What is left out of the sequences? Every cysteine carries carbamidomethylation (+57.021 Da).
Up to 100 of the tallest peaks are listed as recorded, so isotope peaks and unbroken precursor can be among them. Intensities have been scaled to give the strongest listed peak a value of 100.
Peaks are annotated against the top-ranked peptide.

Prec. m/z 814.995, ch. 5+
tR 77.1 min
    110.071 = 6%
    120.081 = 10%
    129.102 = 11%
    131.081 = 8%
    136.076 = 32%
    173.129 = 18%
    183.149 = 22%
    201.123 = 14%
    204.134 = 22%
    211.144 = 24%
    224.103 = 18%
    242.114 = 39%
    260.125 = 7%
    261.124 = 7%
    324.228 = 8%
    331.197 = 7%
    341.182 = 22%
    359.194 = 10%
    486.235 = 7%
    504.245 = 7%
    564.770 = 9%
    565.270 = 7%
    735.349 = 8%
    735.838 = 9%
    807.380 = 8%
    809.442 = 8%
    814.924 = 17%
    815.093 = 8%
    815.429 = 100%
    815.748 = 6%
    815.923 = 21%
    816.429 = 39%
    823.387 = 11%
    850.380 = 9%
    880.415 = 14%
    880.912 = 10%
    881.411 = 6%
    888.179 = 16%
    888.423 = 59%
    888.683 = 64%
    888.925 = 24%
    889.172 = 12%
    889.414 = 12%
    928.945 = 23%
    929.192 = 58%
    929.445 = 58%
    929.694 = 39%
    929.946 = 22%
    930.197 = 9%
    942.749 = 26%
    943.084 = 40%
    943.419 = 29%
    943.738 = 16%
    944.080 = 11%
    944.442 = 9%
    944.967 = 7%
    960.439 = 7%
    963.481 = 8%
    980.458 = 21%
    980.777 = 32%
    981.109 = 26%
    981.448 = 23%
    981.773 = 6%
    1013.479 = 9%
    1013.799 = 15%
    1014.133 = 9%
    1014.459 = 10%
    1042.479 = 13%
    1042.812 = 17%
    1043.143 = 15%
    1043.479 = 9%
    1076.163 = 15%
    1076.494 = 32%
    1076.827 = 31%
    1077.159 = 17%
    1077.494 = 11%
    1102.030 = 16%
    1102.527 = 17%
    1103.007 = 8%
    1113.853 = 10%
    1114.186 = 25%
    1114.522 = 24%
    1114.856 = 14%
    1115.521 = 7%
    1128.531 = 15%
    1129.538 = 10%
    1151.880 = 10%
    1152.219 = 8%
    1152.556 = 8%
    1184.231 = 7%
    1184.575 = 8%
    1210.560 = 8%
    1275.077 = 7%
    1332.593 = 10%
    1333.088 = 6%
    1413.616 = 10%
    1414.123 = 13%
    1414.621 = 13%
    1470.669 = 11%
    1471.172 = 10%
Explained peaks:
y2 +GK: 204.134
y7: 823.387
y8 +H: 960.439
y10 +PA: 1128.531
y10(2+): 564.770
y15(2+): 880.415
y16(2+) +K: 944.442
y18(2+) +WE: 1102.030
y23(2+): 1413.616
y23(3+): 942.749
y24(3+) +L: 980.458
y25(3+) +V: 1013.479
y26(3+) +S: 1042.479
y27(3+) +T: 1076.163
y28(3+) +L: 1113.853
b3 +GTT: 260.125
b4 +V: 359.194
y1-H2O: 129.102
b3-H2O: 242.114
b4-H2O: 341.182
b5-H2O: 504.245
a2: 131.081
a4: 331.197
internal PLL: 324.228
H immonium: 110.071
F immonium: 120.081
Y immonium: 136.076
y10(2+) M+1: 565.270
y15(2+) M+1: 880.912
y15(2+) M+2: 881.411
y23(3+) M+1: 943.084
y23(3+) M+2: 943.419
y26(3+) M+1: 1042.812
y26(3+) M+2: 1043.143
y26(3+) M+3: 1043.479
y27(3+) M+1: 1076.494
y27(3+) M+2: 1076.827
y27(3+) M+3: 1077.159
y18(2+) M+1: 1102.527
y28(3+) M+1: 1114.186
y28(3+) M+2: 1114.522
y28(3+) M+3: 1114.856
y10 M+1: 1129.538
y23(2+) M+1: 1414.123
y23(2+) M+2: 1414.621
Peptide: GTTVYPLLTSVLYDESEWEKPHSFYPAHFLDEDGK - 99%
Modifications: none
Elemental formula: C189H268N42O59
Monoisotopic mass: 4069.9262 Da
Matched intensity: 41%
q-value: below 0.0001
Observed mass: 4069.939 Da
Order not shown by the fragments: G1-T3, Y5-L7, Y13-E17, W18-E19, P21-Y25, P26-A27, F29-D33, G34-K35

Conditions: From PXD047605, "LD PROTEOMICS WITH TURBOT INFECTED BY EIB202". The sample was taken from Scophthalmus maximus. Conditions of this sample: material: liver lipid droplets; time: 48 hours post-injection; treatment: PBS injection (control). Digest: trypsin. Fragmentation by HCD; spectra measured on Q Exactive HF.